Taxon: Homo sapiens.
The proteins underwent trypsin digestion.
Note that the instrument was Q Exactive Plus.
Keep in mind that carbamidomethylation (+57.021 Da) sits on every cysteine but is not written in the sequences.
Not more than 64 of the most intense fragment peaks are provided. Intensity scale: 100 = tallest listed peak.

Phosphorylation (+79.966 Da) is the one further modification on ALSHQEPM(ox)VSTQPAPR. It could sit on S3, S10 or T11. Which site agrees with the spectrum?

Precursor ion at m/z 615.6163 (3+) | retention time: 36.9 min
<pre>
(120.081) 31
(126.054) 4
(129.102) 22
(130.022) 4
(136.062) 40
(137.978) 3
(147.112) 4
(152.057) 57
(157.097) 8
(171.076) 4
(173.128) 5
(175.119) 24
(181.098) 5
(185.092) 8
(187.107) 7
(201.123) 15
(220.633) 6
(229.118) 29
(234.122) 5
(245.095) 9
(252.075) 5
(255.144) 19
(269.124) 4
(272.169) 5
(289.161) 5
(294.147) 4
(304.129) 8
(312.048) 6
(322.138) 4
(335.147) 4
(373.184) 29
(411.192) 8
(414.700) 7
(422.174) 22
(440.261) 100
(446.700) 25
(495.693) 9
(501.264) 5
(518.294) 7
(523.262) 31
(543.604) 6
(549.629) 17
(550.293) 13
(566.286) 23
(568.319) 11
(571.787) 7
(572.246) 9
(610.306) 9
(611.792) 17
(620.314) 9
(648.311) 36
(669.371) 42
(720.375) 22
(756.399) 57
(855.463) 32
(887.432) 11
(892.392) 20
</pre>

Ion(s) b7(2+) at 422.174, y7 at 756.399 and y8 at 855.463: match for S3, no match for S10. When tested against y6 at 669.371, y7 at 756.399 and y8 at 855.463, the placement at S3 holds and the placement at T11 does not. S3 carries the modification: ALS(ph)HQEPM(ox)VSTQPAPR.

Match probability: 99%
What each peak is:
175.119 y1
187.107 int VS
220.633 y4(2+)
245.095 b4(2+)
255.144 y2-NH3
272.169 y2
373.184 b7-H3PO4(2+)
422.174 b7(2+)
440.261 y4
446.700 b8-H3PO4(2+)
495.693 b8(2+)
550.293 y10(2+)
568.319 y5
648.311 b6-H3PO4
669.371 y6
756.399 y7
855.463 y8
892.392 b8-H3PO4